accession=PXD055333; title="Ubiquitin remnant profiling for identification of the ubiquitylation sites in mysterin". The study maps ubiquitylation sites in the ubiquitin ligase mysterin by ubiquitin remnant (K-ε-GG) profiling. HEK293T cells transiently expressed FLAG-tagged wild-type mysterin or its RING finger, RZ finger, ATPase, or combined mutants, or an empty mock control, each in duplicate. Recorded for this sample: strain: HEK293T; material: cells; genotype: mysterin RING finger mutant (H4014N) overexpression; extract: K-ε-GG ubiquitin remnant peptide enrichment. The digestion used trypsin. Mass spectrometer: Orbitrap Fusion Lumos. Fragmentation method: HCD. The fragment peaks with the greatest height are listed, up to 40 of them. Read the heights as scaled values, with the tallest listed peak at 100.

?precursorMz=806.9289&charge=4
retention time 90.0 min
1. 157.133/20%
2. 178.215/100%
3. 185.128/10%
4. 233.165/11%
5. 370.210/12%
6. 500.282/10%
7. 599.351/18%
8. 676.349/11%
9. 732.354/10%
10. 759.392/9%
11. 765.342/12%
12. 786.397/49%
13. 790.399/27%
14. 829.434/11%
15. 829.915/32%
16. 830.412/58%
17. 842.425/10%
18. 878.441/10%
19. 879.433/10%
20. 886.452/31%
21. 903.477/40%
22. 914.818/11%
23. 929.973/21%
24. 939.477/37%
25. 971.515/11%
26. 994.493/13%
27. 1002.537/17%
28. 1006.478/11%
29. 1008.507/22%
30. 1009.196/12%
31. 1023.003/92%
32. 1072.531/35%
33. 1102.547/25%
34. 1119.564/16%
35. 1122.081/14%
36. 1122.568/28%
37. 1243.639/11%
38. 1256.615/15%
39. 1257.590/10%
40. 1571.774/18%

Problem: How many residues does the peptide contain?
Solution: A total of 30 residues.

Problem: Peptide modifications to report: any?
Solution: Yes, it carries a diglycine remnant of ubiquitin on K9.

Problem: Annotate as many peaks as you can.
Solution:
mz,ion
765.342,y7
1006.478,y9 +QL
1119.564,y10 +L
1256.615,y11 +H
1571.774,y14 +PAF
786.397,y14^2+
829.915,y15^2+ +S
886.452,y16^2+ +L
929.973,y17^2+ +S
994.493,y18^2+ +E
1023.003,y19^2+ +G
1072.531,y20^2+ +V
1122.081,y21^2+ +V
914.818,y25^3+
971.515,y27^3+ +GI
185.128,b2 +AL
370.210,b4 +QG
1102.547,y10-NH3
157.133,a2
500.282,int. SGLK[GG]
830.412,y15^2+ M+1

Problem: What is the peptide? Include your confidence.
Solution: ALQGISGLK[GG]VVGESLSPAFHLQLEESTGSR
How sure: near certain